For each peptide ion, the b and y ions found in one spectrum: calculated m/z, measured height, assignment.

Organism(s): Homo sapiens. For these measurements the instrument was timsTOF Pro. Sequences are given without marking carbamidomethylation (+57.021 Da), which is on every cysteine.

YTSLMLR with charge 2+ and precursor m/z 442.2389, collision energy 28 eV
(288.203,182) = y_2
(419.243,115) = y_3
(465.234,82) = b_4
(532.328,194) = y_4
(619.360,999) = y_5
(720.407,702) = y_6

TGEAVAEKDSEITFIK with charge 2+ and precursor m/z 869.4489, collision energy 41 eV
(359.156,999) = b_4
(458.225,630) = b_5
(508.313,604) = y_4
(658.304,579) = b_7
(837.472,361) = y_7
(1117.501,294) = b_11
(1209.636,168) = y_10
(1280.673,76) = y_11

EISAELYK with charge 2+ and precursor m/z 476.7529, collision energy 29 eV
(243.134,254) = b_2
(310.176,462) = y_2
(401.203,187) = b_4
(623.340,198) = y_5
(710.372,999) = y_6
(823.456,169) = y_7

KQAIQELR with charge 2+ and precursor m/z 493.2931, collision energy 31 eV
(288.203,250) = y_2
(328.198,108) = b_3
(417.246,174) = y_3
(545.304,157) = y_4
(658.388,146) = y_5
(729.425,999) = y_6
(857.484,517) = y_7

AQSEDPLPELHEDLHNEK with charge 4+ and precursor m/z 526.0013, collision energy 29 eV
(390.198,432) = y_3
(416.178,351) = b_4
(511.239,833) = y_8(2+)
(527.257,585) = y_4
(531.205,329) = b_5
(567.781,567) = y_9(2+)
(628.257,387) = b_6
(632.302,504) = y_10(2+)
(640.341,536) = y_5
(680.828,999) = y_11(2+)
(755.368,702) = y_6
(884.411,283) = y_7
(1021.470,203) = y_8
(1360.649,428) = y_11

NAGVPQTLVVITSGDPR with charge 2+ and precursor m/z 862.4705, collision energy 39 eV
(243.109,752) = b_3
(272.172,746) = y_2
(342.177,678) = b_4
(444.220,408) = y_4
(531.252,477) = y_5
(567.289,316) = b_6
(632.300,632) = y_6
(745.384,344) = y_7
(844.452,287) = y_8
(880.489,207) = b_9
(943.521,522) = y_9
(979.557,436) = b_10
(1056.605,333) = y_10
(1092.641,350) = b_11
(1285.711,276) = y_12
(1382.764,999) = y_13

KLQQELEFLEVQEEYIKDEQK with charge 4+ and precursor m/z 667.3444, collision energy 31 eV
(508.774,659) = b_8(2+)
(519.241,500) = y_4
(627.346,446) = b_5
(647.336,400) = y_5
(655.317,646) = y_10(2+)
(704.851,686) = y_11(2+)
(740.430,853) = b_6
(760.420,140) = y_6
(769.373,486) = y_12(2+)
(825.915,999) = y_13(2+)
(869.473,819) = b_7
(923.483,286) = y_7
(963.970,839) = y_15(2+)
(1016.541,713) = b_8
(1052.526,160) = y_8
(1181.568,160) = y_9
(1258.668,493) = b_10
(1309.627,373) = y_10

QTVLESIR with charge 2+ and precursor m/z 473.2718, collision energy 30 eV
(230.114,214) = b_2
(375.235,505) = y_3
(504.278,864) = y_4
(617.362,999) = y_5
(658.341,73) = b_6
(716.430,978) = y_6
(817.478,902) = y_7

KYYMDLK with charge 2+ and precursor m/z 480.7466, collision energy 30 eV
(260.197,543) = y_2
(375.224,577) = y_3
(455.229,570) = b_3
(506.264,456) = y_4
(669.328,925) = y_5
(701.296,657) = b_5
(814.380,483) = b_6
(832.391,999) = y_6

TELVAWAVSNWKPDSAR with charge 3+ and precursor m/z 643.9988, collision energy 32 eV
(273.138,820) = y_5(2+)
(333.188,603) = y_3
(344.182,452) = b_3
(443.250,391) = b_4
(448.215,61) = y_4
(487.246,748) = y_8(2+)
(530.762,547) = y_9(2+)
(545.268,943) = y_5
(580.296,982) = y_10(2+)
(615.815,636) = y_11(2+)
(673.363,999) = y_6
(700.366,352) = b_6
(708.855,514) = y_12(2+)
(744.373,960) = y_13(2+)
(793.907,547) = y_14(2+)
(842.920,725) = b_15(2+)
(850.449,904) = y_15(2+)
(859.442,173) = y_7
(973.485,290) = y_8
(1060.517,625) = y_9
(1159.585,285) = y_10
(1230.623,340) = y_11

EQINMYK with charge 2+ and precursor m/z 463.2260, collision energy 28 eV
(310.176,364) = y_2
(441.217,635) = y_3
(485.235,568) = b_4
(555.260,999) = y_4
(668.344,733) = y_5
(796.402,355) = y_6

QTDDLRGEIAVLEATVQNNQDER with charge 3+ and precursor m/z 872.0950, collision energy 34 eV
(419.188,999) = y_3
(599.807,743) = b_11(2+)
(656.349,879) = b_12(2+)
(661.290,726) = y_5
(720.870,623) = b_13(2+)
(775.333,683) = y_6
(903.391,709) = y_7
(1002.460,692) = y_8
(1174.545,316) = y_10
(1303.587,299) = y_11
(1515.740,580) = y_13

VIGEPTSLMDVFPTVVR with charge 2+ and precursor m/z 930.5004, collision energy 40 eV
(270.181,548) = b_3
(399.224,999) = b_4
(571.356,666) = y_5
(684.356,157) = b_7
(718.425,588) = y_6
(797.440,379) = b_8
(817.493,555) = y_7
(928.481,398) = b_9
(932.520,457) = y_8
(1043.508,542) = b_10
(1176.645,450) = y_10
(1263.677,340) = y_11
(1289.645,150) = b_12
(1461.777,327) = y_13

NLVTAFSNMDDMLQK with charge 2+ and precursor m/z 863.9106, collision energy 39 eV
(228.134,791) = b_2
(275.171,616) = y_2
(327.203,663) = b_3
(388.255,607) = y_3
(428.250,512) = b_4
(499.287,551) = b_5
(519.296,655) = y_4
(634.323,328) = y_5
(646.356,616) = b_6
(733.388,551) = b_7
(749.350,799) = y_6
(880.390,999) = y_7
(978.471,256) = b_9
(994.433,488) = y_8
(1081.465,639) = y_9
(1228.534,312) = y_10
(1299.571,631) = y_11
(1400.618,735) = y_12
(1499.687,296) = y_13